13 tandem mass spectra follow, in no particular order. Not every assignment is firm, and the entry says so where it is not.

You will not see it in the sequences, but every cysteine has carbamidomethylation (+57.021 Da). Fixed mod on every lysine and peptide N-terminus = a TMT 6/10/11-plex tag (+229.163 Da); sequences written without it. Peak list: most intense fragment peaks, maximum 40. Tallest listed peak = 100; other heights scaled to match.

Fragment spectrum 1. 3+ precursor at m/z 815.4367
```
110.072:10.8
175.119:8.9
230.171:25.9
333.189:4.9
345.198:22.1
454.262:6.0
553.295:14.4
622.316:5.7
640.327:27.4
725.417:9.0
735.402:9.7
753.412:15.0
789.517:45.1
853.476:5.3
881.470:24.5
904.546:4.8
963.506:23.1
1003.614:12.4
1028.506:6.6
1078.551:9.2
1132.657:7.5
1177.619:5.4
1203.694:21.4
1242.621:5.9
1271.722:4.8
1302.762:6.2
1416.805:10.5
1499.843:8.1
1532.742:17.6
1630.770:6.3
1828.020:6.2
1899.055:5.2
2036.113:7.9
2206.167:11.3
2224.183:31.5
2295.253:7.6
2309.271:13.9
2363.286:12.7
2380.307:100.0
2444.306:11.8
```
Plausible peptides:
  DHASIQM(+15.99)NVAEVDKVTGR, probability 0.99
Mass error: -0.5 ppm | Matched intensity: 60% | Precursor neutral mass: 2443.288 Da
Peaks accounted for:
175.119  y1
333.189  y3
789.517  y5
904.546  y6
1003.614  y7
1132.657  y8
1203.694  y9
1302.762  y10
1416.805  y11
345.198  b1
553.295  b3
640.327  b4
753.412  b5
881.470  b6
1028.506  b7
1499.843  y12-CH4SO
1828.020  y15-CH4SO
1899.055  y16-CH4SO
2036.113  y17-CH4SO
622.316  b4-H2O
735.402  b5-H2O
1078.551  b8-CH4SO
1177.619  b9-CH4SO
454.262  a2
725.417  a5
853.476  a6
2444.306  p
110.072  imm(H)
230.171  cleaved tag

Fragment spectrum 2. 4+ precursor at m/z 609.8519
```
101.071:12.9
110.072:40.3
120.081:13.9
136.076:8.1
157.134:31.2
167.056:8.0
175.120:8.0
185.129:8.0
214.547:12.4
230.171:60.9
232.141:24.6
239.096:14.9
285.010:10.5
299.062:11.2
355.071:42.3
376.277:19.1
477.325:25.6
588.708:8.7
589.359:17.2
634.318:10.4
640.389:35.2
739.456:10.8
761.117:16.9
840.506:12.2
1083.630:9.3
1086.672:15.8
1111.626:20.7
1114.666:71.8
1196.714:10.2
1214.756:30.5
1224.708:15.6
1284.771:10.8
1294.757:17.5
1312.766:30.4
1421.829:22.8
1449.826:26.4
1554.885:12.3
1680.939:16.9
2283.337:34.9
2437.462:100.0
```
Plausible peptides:
  AGVENGKPTHFTVYTK, probability 0.99
Mass error: +0.1 ppm | Matched intensity: 46% | Precursor neutral mass: 2435.378 Da
Peaks accounted for:
376.277  y1
477.325  y2
640.389  y3
739.456  y4
840.506  y5
1114.666  b7
1312.766  b9
1449.826  b10
1294.757  b9-H2O
1086.672  a7
1284.771  a9
1421.829  a10
110.072  imm(H)
120.081  imm(F)
136.076  imm(Y)
230.171  cleaved tag

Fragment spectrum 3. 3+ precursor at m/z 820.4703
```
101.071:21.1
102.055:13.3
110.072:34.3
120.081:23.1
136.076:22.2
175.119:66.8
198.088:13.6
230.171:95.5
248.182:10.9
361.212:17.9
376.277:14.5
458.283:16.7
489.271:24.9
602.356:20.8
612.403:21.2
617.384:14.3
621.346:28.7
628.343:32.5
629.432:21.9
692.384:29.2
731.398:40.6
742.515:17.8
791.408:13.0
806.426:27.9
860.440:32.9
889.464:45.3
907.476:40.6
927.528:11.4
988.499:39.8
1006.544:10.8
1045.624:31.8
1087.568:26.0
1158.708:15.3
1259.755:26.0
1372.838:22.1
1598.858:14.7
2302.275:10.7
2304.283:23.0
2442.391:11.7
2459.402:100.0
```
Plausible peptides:
  MQLEEQVLTISSEIPKR, probability 0.99
Mass error: +0.8 ppm | Matched intensity: 59% | Precursor neutral mass: 2458.389 Da
Peaks accounted for:
175.119  y1
629.432  y3
742.515  y4
1045.624  y7
1158.708  y8
1259.755  y9
1372.838  y10
361.212  b1
489.271  b2
602.356  b3
731.398  b4
860.440  b5
988.499  b6
1087.568  b7
612.403  y3-NH3
2459.402  p
101.071  imm(Q)
102.055  imm(E)
230.171  cleaved tag

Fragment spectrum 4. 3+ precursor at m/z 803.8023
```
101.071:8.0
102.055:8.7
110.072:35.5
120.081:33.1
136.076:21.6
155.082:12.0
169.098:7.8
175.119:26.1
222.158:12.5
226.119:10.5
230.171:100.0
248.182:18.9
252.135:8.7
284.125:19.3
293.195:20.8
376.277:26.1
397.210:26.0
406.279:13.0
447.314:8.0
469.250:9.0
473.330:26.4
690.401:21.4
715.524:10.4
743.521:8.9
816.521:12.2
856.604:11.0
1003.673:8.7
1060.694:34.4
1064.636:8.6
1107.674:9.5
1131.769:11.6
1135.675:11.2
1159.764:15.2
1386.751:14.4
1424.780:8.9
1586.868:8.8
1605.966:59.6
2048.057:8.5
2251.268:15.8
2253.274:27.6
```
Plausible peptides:
  GLEETVAKELQTLHNLR, probability 0.60
  EIELVIHRLEADMALAK, probability 0.05
More than one sequence is compatible with the scan.
Precursor neutral mass: 2408.385 Da
Peaks accounted for, taking the likeliest candidate:
175.119  y1
101.071  imm(Q)
102.055  imm(E)
110.072  imm(H)
230.171  cleaved tag

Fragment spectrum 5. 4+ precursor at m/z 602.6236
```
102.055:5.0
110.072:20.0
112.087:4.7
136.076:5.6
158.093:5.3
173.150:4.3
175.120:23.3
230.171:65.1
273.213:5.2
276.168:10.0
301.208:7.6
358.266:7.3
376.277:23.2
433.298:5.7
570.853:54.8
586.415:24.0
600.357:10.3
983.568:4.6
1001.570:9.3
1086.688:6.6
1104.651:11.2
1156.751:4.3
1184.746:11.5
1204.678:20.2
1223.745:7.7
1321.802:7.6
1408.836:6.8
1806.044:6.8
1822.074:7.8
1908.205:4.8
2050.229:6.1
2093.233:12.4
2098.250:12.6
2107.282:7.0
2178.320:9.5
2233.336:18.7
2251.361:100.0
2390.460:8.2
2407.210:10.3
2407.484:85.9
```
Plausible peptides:
  AAEVLNKHSLSGRPLK, probability 0.90
Mass error: -1.1 ppm | Matched intensity: 48% | Precursor neutral mass: 2406.465 Da
Peaks accounted for:
376.277  y1
586.415  y3
1086.688  y8
1223.745  y9
2107.282  y15
301.208  b1
600.357  b4
1184.746  b7
1321.802  b8
1408.836  b9
1822.074  b13
358.266  y1-H2O
273.213  a1
1156.751  a7
2407.484  p
102.055  imm(E)
110.072  imm(H)
112.087  imm(R-NH3)
230.171  cleaved tag

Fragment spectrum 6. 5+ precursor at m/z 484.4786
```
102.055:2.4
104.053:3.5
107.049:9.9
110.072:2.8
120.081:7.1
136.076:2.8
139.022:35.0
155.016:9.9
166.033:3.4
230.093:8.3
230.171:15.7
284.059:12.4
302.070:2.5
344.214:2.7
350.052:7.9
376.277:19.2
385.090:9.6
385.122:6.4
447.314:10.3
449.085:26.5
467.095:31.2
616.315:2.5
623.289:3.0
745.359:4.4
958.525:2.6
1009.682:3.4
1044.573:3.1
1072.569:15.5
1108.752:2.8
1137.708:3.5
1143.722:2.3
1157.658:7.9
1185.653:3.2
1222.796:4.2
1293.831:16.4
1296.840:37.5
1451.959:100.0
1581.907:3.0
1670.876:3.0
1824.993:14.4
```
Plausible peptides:
  CAQYKKDGADFAK, probability 0.90
Mass error: +0.7 ppm | Matched intensity: 16% | Precursor neutral mass: 2417.357 Da
Peaks accounted for:
376.277  y1
447.314  y2
1581.907  b7
1824.993  b10
120.081  imm(F)
136.076  imm(Y)
230.171  cleaved tag

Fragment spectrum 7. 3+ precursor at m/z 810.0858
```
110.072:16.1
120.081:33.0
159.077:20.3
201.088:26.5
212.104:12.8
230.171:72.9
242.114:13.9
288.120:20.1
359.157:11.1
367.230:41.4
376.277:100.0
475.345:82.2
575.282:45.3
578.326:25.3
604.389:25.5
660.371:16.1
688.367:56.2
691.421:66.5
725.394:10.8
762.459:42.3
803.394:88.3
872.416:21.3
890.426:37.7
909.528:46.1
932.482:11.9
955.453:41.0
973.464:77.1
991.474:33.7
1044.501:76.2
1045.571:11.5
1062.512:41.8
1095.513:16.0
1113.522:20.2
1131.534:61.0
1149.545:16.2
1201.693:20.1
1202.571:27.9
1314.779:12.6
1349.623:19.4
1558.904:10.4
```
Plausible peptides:
  ANCIDSTASAEAVFASEVK, probability 0.99
Mass error: -0.1 ppm | Matched intensity: 82% | Precursor neutral mass: 2427.236 Da
Peaks accounted for:
376.277  y1
475.345  y2
604.389  y3
691.421  y4
762.459  y5
909.528  y6
575.282  b3
688.367  b4
803.394  b5
890.426  b6
991.474  b7
1062.512  b8
1149.545  b9
1349.623  b11
872.416  b6-H2O
973.464  b7-H2O
1044.501  b8-H2O
1131.534  b9-H2O
1202.571  b10-H2O
660.371  a4
159.077  int(AS)
201.088  int(AE)
288.120  int(SAE)
359.157  int(ASAE)
120.081  imm(F)
230.171  cleaved tag

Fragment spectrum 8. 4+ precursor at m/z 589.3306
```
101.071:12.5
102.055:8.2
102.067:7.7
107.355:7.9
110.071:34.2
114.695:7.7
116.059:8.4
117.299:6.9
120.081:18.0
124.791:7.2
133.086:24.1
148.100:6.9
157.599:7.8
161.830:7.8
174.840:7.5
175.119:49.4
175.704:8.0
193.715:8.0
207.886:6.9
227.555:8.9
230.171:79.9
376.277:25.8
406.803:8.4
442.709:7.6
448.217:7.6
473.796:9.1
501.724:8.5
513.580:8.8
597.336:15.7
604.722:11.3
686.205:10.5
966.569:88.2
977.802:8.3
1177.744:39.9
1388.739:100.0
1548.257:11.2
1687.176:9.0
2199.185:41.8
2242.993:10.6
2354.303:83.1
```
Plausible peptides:
  YKTDPEMEKELQR, probability 0.60
Precursor neutral mass: 2353.293 Da
Peaks accounted for:
175.119  y1
1388.739  y9
966.569  b4
2354.303  p
101.071  imm(Q)
102.055  imm(E)
230.171  cleaved tag

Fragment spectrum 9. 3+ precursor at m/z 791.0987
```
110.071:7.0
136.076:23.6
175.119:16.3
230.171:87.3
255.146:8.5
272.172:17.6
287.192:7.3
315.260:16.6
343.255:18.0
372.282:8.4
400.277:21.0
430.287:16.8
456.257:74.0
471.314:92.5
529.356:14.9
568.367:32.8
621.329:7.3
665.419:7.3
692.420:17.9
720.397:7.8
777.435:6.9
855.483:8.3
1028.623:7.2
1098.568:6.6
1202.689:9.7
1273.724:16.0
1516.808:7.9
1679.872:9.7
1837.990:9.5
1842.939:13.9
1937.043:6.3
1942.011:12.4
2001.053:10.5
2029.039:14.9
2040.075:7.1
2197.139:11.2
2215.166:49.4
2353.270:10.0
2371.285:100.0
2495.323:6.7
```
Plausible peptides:
  ISVYYNEASSHKYVPR, probability 0.99
Mass error: +0.2 ppm | Matched intensity: 57% | Precursor neutral mass: 2370.274 Da
Peaks accounted for:
175.119  y1
272.172  y2
1028.623  y6
1202.689  y8
1273.724  y9
1516.808  y11
1679.872  y12
1842.939  y13
1942.011  y14
2029.039  y15
343.255  b1
430.287  b2
529.356  b3
692.420  b4
855.483  b5
1098.568  b7
1837.990  b12
2001.053  b13
255.146  y2-NH3
315.260  a1
2371.285  p
110.071  imm(H)
136.076  imm(Y)
230.171  cleaved tag

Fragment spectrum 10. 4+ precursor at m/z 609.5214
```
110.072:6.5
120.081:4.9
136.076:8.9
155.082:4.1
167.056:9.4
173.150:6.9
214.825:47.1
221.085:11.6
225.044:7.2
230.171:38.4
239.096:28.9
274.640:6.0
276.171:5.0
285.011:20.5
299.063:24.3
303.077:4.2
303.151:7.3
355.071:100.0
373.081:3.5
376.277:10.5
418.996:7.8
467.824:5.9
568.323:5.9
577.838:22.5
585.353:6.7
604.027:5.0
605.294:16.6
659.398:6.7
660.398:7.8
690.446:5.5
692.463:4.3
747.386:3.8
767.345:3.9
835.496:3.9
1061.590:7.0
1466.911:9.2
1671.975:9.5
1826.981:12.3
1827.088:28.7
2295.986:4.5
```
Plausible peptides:
  NM(+15.99)GGPYGGGNYGPGGSGGSGGYGGR, probability 0.60
Precursor neutral mass: 2434.056 Da
Peaks accounted for:
767.345  y9
605.294  b4
136.076  imm(Y)
230.171  cleaved tag

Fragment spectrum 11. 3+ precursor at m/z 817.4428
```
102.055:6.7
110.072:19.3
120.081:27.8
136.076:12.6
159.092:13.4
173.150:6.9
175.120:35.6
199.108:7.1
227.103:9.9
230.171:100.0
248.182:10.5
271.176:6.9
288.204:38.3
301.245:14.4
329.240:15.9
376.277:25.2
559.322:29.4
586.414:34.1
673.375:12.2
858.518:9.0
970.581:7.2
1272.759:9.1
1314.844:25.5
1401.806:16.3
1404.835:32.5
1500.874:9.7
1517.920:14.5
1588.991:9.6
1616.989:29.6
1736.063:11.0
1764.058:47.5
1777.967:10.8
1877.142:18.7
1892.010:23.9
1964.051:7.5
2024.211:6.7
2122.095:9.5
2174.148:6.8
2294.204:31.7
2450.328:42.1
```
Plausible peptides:
  VTQDELKEVFEDAAEIR, probability 0.99
Mass error: -1.6 ppm | Matched intensity: 51% | Precursor neutral mass: 2449.307 Da
Peaks accounted for:
175.120  y1
288.204  y2
559.322  y5
1777.967  y13
2122.095  y16
329.240  b1
673.375  b4
1272.759  b7
1401.806  b8
1500.874  b9
1892.010  b12
271.176  y2-NH3
301.245  a1
2450.328  p
102.055  imm(E)
120.081  imm(F)
230.171  cleaved tag

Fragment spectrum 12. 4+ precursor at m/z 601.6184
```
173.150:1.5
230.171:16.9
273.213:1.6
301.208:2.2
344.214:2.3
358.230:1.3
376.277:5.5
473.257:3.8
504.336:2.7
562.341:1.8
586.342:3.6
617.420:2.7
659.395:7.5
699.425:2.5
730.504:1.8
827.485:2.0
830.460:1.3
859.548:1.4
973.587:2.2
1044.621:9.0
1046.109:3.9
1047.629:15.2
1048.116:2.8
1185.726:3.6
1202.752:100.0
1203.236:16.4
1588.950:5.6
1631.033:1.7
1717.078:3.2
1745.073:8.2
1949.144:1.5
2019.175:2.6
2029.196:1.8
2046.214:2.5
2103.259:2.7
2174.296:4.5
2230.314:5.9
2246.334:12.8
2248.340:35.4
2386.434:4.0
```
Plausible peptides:
  AGPLSGKKFGNPGEK, probability 0.90
Mass error: -0.5 ppm | Matched intensity: 18% | Precursor neutral mass: 2402.444 Da
Peaks accounted for:
376.277  y1
562.341  y3
659.395  y4
830.460  y6
2103.259  y14
301.208  b1
358.230  b2
1631.033  b10
1745.073  b11
2029.196  y13-NH3
273.213  a1
1717.078  a11
230.171  cleaved tag

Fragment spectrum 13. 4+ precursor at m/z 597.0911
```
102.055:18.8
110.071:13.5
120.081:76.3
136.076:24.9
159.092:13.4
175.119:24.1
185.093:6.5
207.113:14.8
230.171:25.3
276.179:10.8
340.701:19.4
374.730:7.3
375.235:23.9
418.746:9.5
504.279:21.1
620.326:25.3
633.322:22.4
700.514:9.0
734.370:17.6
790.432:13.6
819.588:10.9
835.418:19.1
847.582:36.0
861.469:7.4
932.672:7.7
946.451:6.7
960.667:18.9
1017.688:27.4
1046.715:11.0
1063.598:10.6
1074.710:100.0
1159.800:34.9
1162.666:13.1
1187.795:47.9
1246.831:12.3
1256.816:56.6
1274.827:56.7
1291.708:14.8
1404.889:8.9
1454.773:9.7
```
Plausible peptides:
  KLFIGGLSFETTEESLR, probability 0.99
Mass error: -0.2 ppm | Matched intensity: 75% | Precursor neutral mass: 2384.335 Da
Peaks accounted for:
175.119  y1
375.235  y3
504.279  y4
633.322  y5
734.370  y6
835.418  y7
700.514  b2
847.582  b3
960.667  b4
1017.688  b5
1074.710  b6
1187.795  b7
1274.827  b8
946.451  y8-H2O
1256.816  b8-H2O
819.588  a3
932.672  a4
1046.715  a6
1159.800  a7
1246.831  a8
102.055  imm(E)
120.081  imm(F)
230.171  cleaved tag

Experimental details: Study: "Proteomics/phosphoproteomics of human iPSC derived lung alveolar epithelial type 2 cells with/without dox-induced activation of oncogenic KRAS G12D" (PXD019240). The sample was sourced from Homo sapiens. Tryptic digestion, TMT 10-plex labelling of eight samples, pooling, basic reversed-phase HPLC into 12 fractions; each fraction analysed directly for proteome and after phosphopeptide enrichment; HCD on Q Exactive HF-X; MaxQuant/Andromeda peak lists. Protease used: trypsin. Which instrument? Q Exactive HF-X. The software merged each recognised isotope cluster into one peak at charge 1.